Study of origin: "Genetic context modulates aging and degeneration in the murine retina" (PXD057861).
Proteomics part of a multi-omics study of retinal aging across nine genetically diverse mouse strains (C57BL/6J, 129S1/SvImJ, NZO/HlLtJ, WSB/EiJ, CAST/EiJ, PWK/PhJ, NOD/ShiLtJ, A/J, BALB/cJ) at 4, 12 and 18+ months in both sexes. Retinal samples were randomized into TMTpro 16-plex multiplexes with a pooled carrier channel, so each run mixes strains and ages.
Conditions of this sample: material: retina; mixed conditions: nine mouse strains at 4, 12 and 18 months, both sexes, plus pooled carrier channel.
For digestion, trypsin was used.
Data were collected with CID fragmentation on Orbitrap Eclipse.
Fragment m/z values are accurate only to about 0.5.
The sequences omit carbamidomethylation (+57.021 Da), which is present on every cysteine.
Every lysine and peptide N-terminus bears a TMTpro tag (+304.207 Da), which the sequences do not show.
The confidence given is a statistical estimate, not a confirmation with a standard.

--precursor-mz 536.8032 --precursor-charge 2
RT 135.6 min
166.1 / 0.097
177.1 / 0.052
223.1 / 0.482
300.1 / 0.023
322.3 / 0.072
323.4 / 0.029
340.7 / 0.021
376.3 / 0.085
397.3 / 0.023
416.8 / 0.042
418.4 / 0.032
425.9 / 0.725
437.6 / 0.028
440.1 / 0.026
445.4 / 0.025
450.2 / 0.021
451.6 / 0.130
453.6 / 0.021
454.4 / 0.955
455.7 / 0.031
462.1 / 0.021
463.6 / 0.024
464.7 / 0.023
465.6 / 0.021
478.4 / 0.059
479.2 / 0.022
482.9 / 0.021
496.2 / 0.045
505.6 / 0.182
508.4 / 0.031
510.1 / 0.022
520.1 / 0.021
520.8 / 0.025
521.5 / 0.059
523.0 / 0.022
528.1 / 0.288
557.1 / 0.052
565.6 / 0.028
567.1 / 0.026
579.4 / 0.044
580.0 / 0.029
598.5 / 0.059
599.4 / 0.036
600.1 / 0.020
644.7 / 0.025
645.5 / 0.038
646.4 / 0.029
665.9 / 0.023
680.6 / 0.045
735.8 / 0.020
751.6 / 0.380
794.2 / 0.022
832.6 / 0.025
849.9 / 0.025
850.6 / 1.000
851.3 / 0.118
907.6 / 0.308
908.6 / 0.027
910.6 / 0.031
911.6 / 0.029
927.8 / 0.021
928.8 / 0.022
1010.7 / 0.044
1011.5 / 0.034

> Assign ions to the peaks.
166.1 y(1) +F
223.1 y(2) +G
322.3 y(3) +V
508.4 y(5) +DA
418.4 b(1) +I
565.6 b(2) +F
680.6 b(3) +D
751.6 b(4) +A
850.6 b(5) +V
907.6 b(6) +G
832.6 b(5)-H2O
528.1 prec-H2O²⁺
908.6 b(6) M+1

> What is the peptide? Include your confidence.
1. IFDAVGF (99%)

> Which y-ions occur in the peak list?
y1, y2, y3 and y5.

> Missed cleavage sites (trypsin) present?
Count: 0.